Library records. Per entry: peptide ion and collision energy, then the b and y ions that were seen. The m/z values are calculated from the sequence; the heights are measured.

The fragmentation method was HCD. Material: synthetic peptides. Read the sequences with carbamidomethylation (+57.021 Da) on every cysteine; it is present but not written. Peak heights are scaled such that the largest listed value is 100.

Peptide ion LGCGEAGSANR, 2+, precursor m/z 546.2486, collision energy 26
<peaks>
171.113, 7.0 <b2>
175.119, 3.0 <y1>
289.162, 5.0 <y2>
331.143, 35.0 <b3>
360.199, 6.0 <y3>
388.165, 5.0 <b4>
447.231, 12.0 <y4>
461.196, 100.0 <y9++>
489.707, 26.0 <y10++>
504.252, 54.0 <y5>
517.208, 15.0 <b5>
575.290, 66.0 <y6>
588.245, 11.0 <b6>
645.266, 3.0 <b7>
704.332, 17.0 <y7>
761.354, 70.0 <y8>
921.384, 14.0 <y9>
978.406, 29.0 <y10>
</peaks>

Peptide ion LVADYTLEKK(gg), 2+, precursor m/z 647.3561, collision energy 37
<peaks>
213.160, 76.0 <b2>
261.156, 39.0 <y1>
284.197, 6.0 <b3>
389.251, 100.0 <y2>
399.224, 7.0 <b4>
518.293, 42.0 <y3>
631.377, 31.0 <y4>
732.425, 35.0 <y5>
895.488, 20.0 <y6>
1010.515, 14.0 <y7>
1081.552, 37.0 <y8>
1180.621, 3.0 <y9>
</peaks>

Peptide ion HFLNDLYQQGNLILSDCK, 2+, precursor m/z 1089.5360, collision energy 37
<peaks>
147.113, 11.0 <y1>
285.135, 96.0 <b2>
307.143, 100.0 <y2>
398.219, 16.0 <b3>
422.170, 18.0 <y3>
509.202, 46.0 <y4>
512.262, 10.0 <b4>
608.791, 3.0 <b10++>
622.286, 47.0 <y5>
627.289, 35.0 <b5>
722.354, 16.0 <b12++>
735.371, 22.0 <y6>
740.373, 28.0 <b6>
848.455, 8.0 <y7>
903.436, 24.0 <b7>
1019.519, 13.0 <y9>
1031.495, 14.0 <b8>
1159.553, 7.0 <b9>
1330.617, 12.0 <b11>
1443.702, 8.0 <b12>
</peaks>

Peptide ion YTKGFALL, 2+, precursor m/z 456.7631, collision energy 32
<peaks>
132.102, 100.0 <y1>
245.186, 19.0 <y2>
265.118, 8.0 <b2>
334.674, 2.0 <b6++>
393.213, 2.0 <b3>
450.235, 5.0 <b4>
597.303, 9.0 <b5>
648.408, 15.0 <y6>
668.340, 61.0 <b6>
749.456, 10.0 <y7>
781.424, 17.0 <b7>
</peaks>

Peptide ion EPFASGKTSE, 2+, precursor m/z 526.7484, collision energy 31
<peaks>
148.060, 19.0 <y1>
227.103, 4.0 <b2>
235.092, 15.0 <y2>
336.140, 5.0 <y3>
413.701, 7.0 <y8++>
453.222, 2.0 <b9++>
462.227, 18.0 <y9++>
464.235, 8.0 <y4>
521.257, 52.0 <y5>
608.289, 100.0 <y6>
679.326, 51.0 <y7>
826.394, 29.0 <y8>
</peaks>

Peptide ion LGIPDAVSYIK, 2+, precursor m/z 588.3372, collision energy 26
<peaks>
147.113, 1.0 <y1>
171.113, 4.0 <b2>
284.197, 12.0 <b3>
446.742, 100.0 <y8++>
503.284, 10.0 <y9++>
510.292, 2.0 <y4>
609.361, 2.0 <y5>
680.398, 4.0 <y6>
795.425, 5.0 <y7>
892.477, 92.0 <y8>
1062.583, 4.0 <y10>
</peaks>

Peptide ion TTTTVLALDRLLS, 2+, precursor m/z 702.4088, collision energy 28
<peaks>
106.050, 1.0 <y1>
203.103, 27.0 <b2>
219.134, 16.0 <y2>
304.150, 3.0 <b3>
332.218, 2.0 <y3>
405.198, 11.0 <b4>
488.319, 9.0 <y4>
504.266, 15.0 <b5>
536.803, 51.0 <b10++>
593.346, 7.0 <b11++>
603.346, 27.0 <y5>
617.350, 6.0 <b6>
649.888, 1.0 <b12++>
688.388, 4.0 <b7>
716.430, 41.0 <y6>
787.467, 70.0 <y7>
801.472, 1.0 <b8>
900.551, 100.0 <y8>
999.620, 20.0 <y9>
1072.600, 14.0 <b10>
1100.667, 14.0 <y10>
1185.684, 31.0 <b11>
1201.715, 17.0 <y11>
</peaks>

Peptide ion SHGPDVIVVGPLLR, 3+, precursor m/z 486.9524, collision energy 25
<peaks>
175.119, 2.0 <y1>
225.098, 2.0 <b2>
249.674, 17.0 <y4++>
278.184, 7.0 <y5++>
288.203, 2.0 <y2>
297.138, 2.0 <b6++>
327.719, 7.0 <y6++>
353.680, 15.0 <b7++>
377.253, 2.0 <y7++>
401.287, 3.0 <y3>
403.214, 21.0 <b8++>
452.748, 3.0 <b9++>
481.259, 1.0 <b10++>
494.199, 3.0 <b5>
498.340, 46.0 <y4>
555.361, 100.0 <y5>
593.268, 52.0 <b6>
654.430, 71.0 <y6>
706.352, 78.0 <b7>
753.498, 29.0 <y7>
805.420, 49.0 <b8>
904.489, 3.0 <b9>
961.510, 2.0 <b10>
</peaks>

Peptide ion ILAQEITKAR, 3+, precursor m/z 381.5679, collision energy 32
<peaks>
175.119, 20.0 <y1>
227.175, 14.0 <b2>
238.153, 4.0 <y4++>
246.156, 17.0 <y2>
294.695, 6.0 <y5++>
359.216, 8.0 <y6++>
374.251, 21.0 <y3>
423.246, 16.0 <y7++>
458.764, 49.0 <y8++>
475.299, 83.0 <y4>
515.306, 14.0 <y9++>
588.383, 64.0 <y5>
717.425, 100.0 <y6>
845.484, 20.0 <y7>
916.521, 8.0 <y8>
</peaks>

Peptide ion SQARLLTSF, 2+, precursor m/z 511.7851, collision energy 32
<peaks>
166.086, 100.0 <y1>
216.098, 25.0 <b2>
253.118, 70.0 <y2>
278.664, 1.0 <b5++>
287.135, 3.0 <b3>
335.206, 2.0 <b6++>
354.166, 6.0 <y3>
385.730, 2.0 <b7++>
443.236, 19.0 <b4>
467.250, 1.0 <y4>
556.320, 22.0 <b5>
669.404, 60.0 <b6>
736.435, 8.0 <y6>
770.452, 56.0 <b7>
807.472, 58.0 <y7>
857.484, 36.0 <b8>
935.531, 1.0 <y8>
</peaks>

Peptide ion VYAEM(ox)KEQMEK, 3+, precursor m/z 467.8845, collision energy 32
<peaks>
147.113, 39.8 <y1>
263.139, 28.6 <b2>
276.155, 18.4 <y2>
396.700, 6.1 <y6++>
407.196, 17.3 <y3>
470.217, 46.9 <y7++>
534.739, 16.3 <y8++>
535.254, 24.5 <y4>
570.257, 100.0 <y9++>
651.789, 64.3 <y10++>
664.297, 41.8 <y5>
792.392, 37.7 <y6>
939.427, 21.4 <y7>
1068.470, 11.2 <y8>
1139.507, 3.1 <y9>
</peaks>